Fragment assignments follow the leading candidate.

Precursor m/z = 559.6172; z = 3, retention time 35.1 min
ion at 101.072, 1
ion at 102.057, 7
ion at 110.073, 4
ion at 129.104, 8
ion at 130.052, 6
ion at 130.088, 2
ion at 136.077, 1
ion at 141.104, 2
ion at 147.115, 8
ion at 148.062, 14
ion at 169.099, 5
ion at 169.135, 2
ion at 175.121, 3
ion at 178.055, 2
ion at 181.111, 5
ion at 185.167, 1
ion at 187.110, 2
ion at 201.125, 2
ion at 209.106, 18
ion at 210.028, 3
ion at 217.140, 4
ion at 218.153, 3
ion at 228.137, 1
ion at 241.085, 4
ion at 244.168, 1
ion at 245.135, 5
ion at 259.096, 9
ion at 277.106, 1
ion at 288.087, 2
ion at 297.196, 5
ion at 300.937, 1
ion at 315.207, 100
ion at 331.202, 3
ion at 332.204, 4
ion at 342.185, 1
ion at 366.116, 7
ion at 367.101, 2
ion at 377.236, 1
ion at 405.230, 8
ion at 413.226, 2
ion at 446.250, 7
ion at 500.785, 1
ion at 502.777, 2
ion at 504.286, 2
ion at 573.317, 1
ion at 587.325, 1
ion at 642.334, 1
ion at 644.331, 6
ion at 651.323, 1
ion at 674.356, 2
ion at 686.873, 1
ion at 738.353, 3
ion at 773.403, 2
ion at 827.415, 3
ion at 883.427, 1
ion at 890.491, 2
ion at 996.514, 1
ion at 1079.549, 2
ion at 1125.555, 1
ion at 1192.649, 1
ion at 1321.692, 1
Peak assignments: imm E at 102.057 | imm H at 110.073 | y1-H2O at 130.052 | y1 at 148.062 | a2 at 181.111 | b2 at 209.106 | y2-H2O at 259.096 | y2 at 277.106 | internal DGD at 288.087 | a4 at 377.236 | b4 at 405.230 | b10^2+ at 500.785 | b6 at 573.317 | b13^2+ at 644.331 | b8 at 773.403
Proposed peptide: HAPVPAAEKVDGDIEE, confident
PTMs: none; Error: +14.6 ppm; Bond coverage: 8 of 15; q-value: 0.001; Protein match: DUF2187 domain-containing protein (KIJ07_06460, A0ABS7V4J4); Taxon: Leuconostoc gelidum; Order not fixed by the main ion series: H1-A2, P3-V4, P5-A6, A7-E8, K9-V10, D11-D13

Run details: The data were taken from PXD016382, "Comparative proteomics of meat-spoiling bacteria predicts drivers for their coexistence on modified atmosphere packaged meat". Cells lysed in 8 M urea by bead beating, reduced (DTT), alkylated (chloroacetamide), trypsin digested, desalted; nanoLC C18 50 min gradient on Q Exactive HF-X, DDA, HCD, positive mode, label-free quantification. Conditions of this sample: material: bacterial cells; medium: meat simulation medium; time: exponential growth phase. Proteins were cut into peptides with trypsin. Instrument: Q Exactive HF-X, HCD.